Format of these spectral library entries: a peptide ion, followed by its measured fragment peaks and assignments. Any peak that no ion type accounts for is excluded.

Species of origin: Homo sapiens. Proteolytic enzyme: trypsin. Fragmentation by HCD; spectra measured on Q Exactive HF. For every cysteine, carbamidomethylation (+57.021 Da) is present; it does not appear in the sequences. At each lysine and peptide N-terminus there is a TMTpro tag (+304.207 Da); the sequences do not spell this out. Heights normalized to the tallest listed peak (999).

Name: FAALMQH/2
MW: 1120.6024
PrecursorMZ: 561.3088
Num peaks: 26
101.071 98 imm. Q
104.053 177 imm. M
110.072 700 imm. H
120.081 49 imm. F
156.077 999 y1
256.166 14 AAL internal
260.107 27 MQ internal
266.125 83 y2-18
267.109 217 y2-17
284.136 28 y2
305.215 68 intact tag
398.150 14 y3-17
415.176 37 y3
424.288 61 a1
452.283 196 b1
495.326 20 a2
523.321 292 b2
528.260 12 y4
566.363 40 a3
594.358 740 b3
679.448 82 a4
707.442 582 b4
810.490 25 a5
838.483 150 b5
938.548 14 a6
966.537 27 b6
ID confidence: 99%

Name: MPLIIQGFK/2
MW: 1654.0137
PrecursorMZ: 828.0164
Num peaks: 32
120.082 16 imm. F
183.150 47 PL-28 internal
199.181 26 LI-28 internal
211.144 196 PL internal
227.176 15 LI internal
242.150 16 IQ internal
305.215 296 intact tag
324.229 166 PLI internal
408.261 362 a1
436.256 999 b1
437.313 37 PLII internal
451.321 281 y1
533.311 35 b2
565.371 20 PLIIQ internal
598.389 101 y2
618.398 86 a3
646.393 297 b3
655.411 391 y3
731.478 64 a4
759.477 247 b4
765.459 46 y4-18
766.444 109 y4-17
783.471 195 y4
872.562 131 b5
896.554 238 y5
1000.622 65 b6
1009.641 81 y6
1057.646 23 b7
1122.721 19 y7
1202.755 25 y8-17
1204.712 20 b8
1219.776 259 y8
ID confidence: 99%

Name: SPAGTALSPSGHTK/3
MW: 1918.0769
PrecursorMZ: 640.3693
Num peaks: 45
110.072 488 imm. H
157.098 48 SP-28 internal
167.093 77 GH-28 internal
185.092 54 SP internal
195.088 101 GH internal
201.124 53 LS internal
305.215 278 intact tag
336.212 165 y3-18^2
336.703 101 y3-17^2
345.217 112 y3^2
364.252 114 a1
364.724 93 y4-18^2
373.730 68 y4^2
379.174 67 PSGH internal
392.247 999 b1
398.204 46 PAGTA internal
417.245 60 y5^2
451.321 736 y1
456.766 165 y6-18^2
465.771 462 y6^2
500.282 62 y7-18^2
509.287 159 y7^2
552.369 676 y2
560.337 179 b3
617.358 176 b4
634.363 91 precursor-18^3
689.430 159 y3
700.396 192 b5-18
718.406 299 b5
746.454 133 y4
761.449 71 a6
764.428 93 y13^2
771.437 86 b6-18
789.444 669 b6
833.484 139 y5
902.530 287 b7
912.523 99 y6-18
930.535 514 y6
961.562 44 a8
971.551 123 b8-18
989.562 307 b8
999.555 53 y7-18
1017.566 169 y7
1130.649 59 y8
1230.667 46 b11
ID confidence: 99%

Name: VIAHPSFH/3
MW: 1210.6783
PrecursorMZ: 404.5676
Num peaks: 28
110.072 999 imm. H
120.081 67 imm. F
156.077 500 y1
157.098 12 PS-28 internal
167.082 37 PS-18 internal
181.109 16 AH-28 internal
185.092 40 PS internal
209.104 23 AH internal
235.119 32 HP internal
244.119 16 y4^2
285.135 29 y2-18
303.145 83 y2
305.215 105 intact tag
314.150 30 PSF-18 internal
322.188 13 IAH internal
332.160 17 PSF internal
363.235 20 b4^2
372.167 14 y3-18
376.288 73 a1
390.177 54 y3
446.273 11 b6-18^2
469.220 21 y4-18
487.231 113 y4
489.373 15 a2
517.368 225 b2
560.410 24 a3
588.405 213 b3
725.462 11 b4
ID confidence: 99%